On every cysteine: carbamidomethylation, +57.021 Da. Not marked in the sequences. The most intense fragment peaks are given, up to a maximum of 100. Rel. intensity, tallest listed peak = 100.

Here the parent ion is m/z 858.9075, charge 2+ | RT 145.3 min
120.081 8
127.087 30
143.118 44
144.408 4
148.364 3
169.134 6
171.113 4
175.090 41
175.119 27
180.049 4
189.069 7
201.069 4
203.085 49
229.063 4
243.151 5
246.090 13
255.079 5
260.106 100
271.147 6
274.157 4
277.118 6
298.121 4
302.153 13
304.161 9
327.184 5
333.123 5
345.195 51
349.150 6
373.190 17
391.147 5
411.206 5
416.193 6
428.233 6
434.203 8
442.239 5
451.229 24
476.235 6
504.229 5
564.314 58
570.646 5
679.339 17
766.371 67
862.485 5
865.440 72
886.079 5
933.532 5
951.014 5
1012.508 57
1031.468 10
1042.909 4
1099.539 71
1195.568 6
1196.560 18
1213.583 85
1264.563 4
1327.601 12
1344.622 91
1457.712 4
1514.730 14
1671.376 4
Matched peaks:
y1: 175.119
y2: 304.161
y3: 451.229
y4: 564.314
y5: 679.339
y6: 766.371
y7: 865.440
y8: 1012.508
y9: 1099.539
y10: 1213.583
y11: 1344.622
y12: 1457.712
y13: 1514.730
b2: 203.085
b3: 260.106
b4: 373.190
b5: 504.229
y3-NH3: 434.203
y10-H2O: 1195.568
y10-NH3: 1196.560
y11-NH3: 1327.601
a2: 175.090
a4: 345.195
a5: 476.235
GI-CO internal: 143.118
GI internal: 171.113
MG internal: 189.069
MN internal: 246.090
FE internal: 277.118
MGI internal: 302.153
MNS internal: 333.123
NSF internal: 349.150
GIMN internal: 416.193
imm. F: 120.081
Interpretation: AMGIMNSFVSDIFER
How sure: 0.99
Mods: none; Chemical formula: C75H117N19O23S2; Monoisotopic mass: 1715.8011 Da; Precursor error: -0.4 ppm; Intensity explained: 87%; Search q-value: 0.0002; Measured neutral mass: 1715.800 Da

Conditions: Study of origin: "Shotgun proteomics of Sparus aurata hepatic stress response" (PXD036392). This sample is of Sparus aurata origin. Label-free shotgun proteomics of gilthead seabream liver to characterise the hepatic stress response. Three separate trials (overcrowding, repeated net handling with air exposure, and hypoxia) each compared a control group with a challenged group in triplicate tanks, with two fish sampled per tank. The protease here was trypsin. Measured on Q Exactive.